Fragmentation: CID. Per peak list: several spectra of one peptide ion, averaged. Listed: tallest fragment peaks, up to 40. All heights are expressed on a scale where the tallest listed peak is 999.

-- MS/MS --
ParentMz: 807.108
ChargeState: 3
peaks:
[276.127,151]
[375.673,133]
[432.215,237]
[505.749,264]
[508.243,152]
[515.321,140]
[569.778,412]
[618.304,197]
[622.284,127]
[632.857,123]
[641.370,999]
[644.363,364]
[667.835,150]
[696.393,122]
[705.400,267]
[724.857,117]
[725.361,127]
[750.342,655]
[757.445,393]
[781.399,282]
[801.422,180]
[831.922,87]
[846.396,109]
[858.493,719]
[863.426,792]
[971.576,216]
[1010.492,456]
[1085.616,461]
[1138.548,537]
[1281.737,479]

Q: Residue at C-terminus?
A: Arginine, written R.

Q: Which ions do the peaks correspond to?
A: [(515.321, "y4"), (644.363, "y5"), (757.445, "y6"), (858.493, "y7"), (971.576, "y8"), (1085.616, "y9"), (1281.737, "y11"), (641.370, "y11++"), (705.400, "y12++"), (508.243, "b5"), (622.284, "b6"), (750.342, "b7"), (375.673, "b7++"), (863.426, "b8"), (432.215, "b8++"), (1010.492, "b9"), (505.749, "b9++"), (1138.548, "b10"), (569.778, "b10++"), (618.304, "b11++"), (667.835, "b12++"), (724.857, "b13++"), (781.399, "b14++"), (831.922, "b15++"), (632.857, "y11-NH3++"), (696.393, "y12-H2O++"), (846.396, "b8-NH3"), (801.422, "parent-NH3+++"), (276.127, "FQ internal"), (725.361, "b13++ M+1")]

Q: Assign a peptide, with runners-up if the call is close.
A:
#1 AHEAVNQLFQPVNLTLEQLVR, probability 99%

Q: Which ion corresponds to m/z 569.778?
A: m/z: 569.778 | Ion: b10++ | Description: the first 10 residues (AHEAVNQLFQ), charge 2+